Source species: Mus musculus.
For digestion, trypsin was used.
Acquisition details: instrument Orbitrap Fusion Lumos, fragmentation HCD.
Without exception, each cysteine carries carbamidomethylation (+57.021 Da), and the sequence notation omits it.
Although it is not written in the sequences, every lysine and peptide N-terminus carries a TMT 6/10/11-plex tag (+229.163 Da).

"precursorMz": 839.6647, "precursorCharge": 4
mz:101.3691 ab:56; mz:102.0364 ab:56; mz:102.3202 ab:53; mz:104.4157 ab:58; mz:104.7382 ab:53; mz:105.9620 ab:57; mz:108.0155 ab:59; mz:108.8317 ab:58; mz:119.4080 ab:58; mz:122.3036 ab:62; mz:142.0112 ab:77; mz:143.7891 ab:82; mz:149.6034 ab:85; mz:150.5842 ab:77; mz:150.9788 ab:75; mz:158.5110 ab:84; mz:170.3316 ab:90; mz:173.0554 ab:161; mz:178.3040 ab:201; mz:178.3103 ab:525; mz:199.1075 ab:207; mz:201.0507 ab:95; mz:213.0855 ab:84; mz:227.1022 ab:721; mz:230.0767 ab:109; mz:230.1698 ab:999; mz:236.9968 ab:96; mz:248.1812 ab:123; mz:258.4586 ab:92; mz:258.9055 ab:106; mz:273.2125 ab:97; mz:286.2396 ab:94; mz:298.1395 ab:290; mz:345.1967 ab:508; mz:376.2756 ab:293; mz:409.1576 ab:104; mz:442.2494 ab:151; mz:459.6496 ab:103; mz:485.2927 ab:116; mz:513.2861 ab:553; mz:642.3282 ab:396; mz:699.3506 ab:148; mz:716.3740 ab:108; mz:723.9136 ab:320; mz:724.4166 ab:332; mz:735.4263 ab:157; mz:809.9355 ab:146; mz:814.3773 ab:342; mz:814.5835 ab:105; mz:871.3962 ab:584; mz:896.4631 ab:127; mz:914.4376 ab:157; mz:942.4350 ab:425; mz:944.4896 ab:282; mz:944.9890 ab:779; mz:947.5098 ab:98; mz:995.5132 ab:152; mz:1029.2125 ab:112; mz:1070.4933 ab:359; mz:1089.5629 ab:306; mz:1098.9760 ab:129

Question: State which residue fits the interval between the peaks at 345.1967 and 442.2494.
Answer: A difference of 97.0527 is observed; it matches proline (P), residue mass 97.0528.

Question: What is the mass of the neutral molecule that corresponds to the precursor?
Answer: Computed: 3354.630 Da. Method: (m/z − 1.00728) × 4.

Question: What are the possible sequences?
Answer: DPAEGN(+0.98)GAQPEATPGDGDKPEETQEK
Estimated confidence: firm
Runners-up: nothing close

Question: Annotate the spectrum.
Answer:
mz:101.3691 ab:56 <unassigned>; mz:102.0364 ab:56 <unassigned>; mz:102.3202 ab:53 <unassigned>; mz:104.4157 ab:58 <unassigned>; mz:104.7382 ab:53 <unassigned>; mz:105.9620 ab:57 <unassigned>; mz:108.0155 ab:59 <unassigned>; mz:108.8317 ab:58 <unassigned>; mz:119.4080 ab:58 <unassigned>; mz:122.3036 ab:62 <unassigned>; mz:142.0112 ab:77 <unassigned>; mz:143.7891 ab:82 <unassigned>; mz:149.6034 ab:85 <unassigned>; mz:150.5842 ab:77 <unassigned>; mz:150.9788 ab:75 <unassigned>; mz:158.5110 ab:84 <unassigned>; mz:170.3316 ab:90 <unassigned>; mz:173.0554 ab:161 <unassigned>; mz:178.3040 ab:201 <unassigned>; mz:178.3103 ab:525 <unassigned>; mz:199.1075 ab:207 <unassigned>; mz:201.0507 ab:95 <unassigned>; mz:213.0855 ab:84 <unassigned>; mz:227.1022 ab:721 <unassigned>; mz:230.0767 ab:109 <GN(+0.98)G internal>; mz:230.1698 ab:999 <tag ion>; mz:236.9968 ab:96 <unassigned>; mz:248.1812 ab:123 <unassigned>; mz:258.4586 ab:92 <unassigned>; mz:258.9055 ab:106 <unassigned>; mz:273.2125 ab:97 <unassigned>; mz:286.2396 ab:94 <unassigned>; mz:298.1395 ab:290 <PAE internal>; mz:345.1967 ab:508 <b1>; mz:376.2756 ab:293 <y1>; mz:409.1576 ab:104 <unassigned>; mz:442.2494 ab:151 <b2>; mz:459.6496 ab:103 <unassigned>; mz:485.2927 ab:116 <a3>; mz:513.2861 ab:553 <b3>; mz:642.3282 ab:396 <b4>; mz:699.3506 ab:148 <b5>; mz:716.3740 ab:108 <unassigned>; mz:723.9136 ab:320 <y8++>; mz:724.4166 ab:332 <y8++ M+1>; mz:735.4263 ab:157 <unassigned>; mz:809.9355 ab:146 <y10++>; mz:814.3773 ab:342 <b6>; mz:814.5835 ab:105 <unassigned>; mz:871.3962 ab:584 <b7>; mz:896.4631 ab:127 <unassigned>; mz:914.4376 ab:157 <a8>; mz:942.4350 ab:425 <b8>; mz:944.4896 ab:282 <y13++>; mz:944.9890 ab:779 <unassigned>; mz:947.5098 ab:98 <unassigned>; mz:995.5132 ab:152 <unassigned>; mz:1029.2125 ab:112 <unassigned>; mz:1070.4933 ab:359 <b9>; mz:1089.5629 ab:306 <y7>; mz:1098.9760 ab:129 <unassigned>